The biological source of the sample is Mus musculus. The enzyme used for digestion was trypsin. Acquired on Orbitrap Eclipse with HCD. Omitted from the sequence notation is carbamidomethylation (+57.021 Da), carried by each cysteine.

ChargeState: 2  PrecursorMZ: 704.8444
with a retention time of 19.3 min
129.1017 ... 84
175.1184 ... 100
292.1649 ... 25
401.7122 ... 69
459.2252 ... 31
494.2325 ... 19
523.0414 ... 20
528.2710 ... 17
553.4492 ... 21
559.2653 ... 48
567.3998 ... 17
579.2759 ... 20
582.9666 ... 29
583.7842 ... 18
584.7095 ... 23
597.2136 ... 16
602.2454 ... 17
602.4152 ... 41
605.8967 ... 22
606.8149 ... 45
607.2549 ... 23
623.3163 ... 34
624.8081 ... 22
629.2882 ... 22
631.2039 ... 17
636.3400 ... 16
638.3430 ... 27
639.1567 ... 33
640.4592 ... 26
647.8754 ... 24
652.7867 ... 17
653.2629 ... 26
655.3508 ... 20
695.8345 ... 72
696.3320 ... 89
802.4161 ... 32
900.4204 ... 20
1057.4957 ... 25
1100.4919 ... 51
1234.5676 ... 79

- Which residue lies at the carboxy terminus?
  Arginine, R.

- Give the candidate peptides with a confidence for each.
  YKAEDEVQRDR, very high

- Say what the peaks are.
  175.12 = y1, 292.16 = b2, 401.71 = y6^2, 459.23 = y7^2, 559.27 = y9^2, 623.32 = y10^2, 695.83 = prec-H2O^2, 696.33 = prec-NH3^2, 802.42 = y6, 900.42 = y7-NH3, 1100.49 = y9-NH3, 1234.57 = b10

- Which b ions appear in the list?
  b2 and b10.

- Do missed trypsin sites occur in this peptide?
  Missed sites: 2, after K2 and R9.

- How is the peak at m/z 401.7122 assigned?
  The m/z 401.7122 peak is y6^2, meaning the last 6 residues (EVQRDR), charge 2+.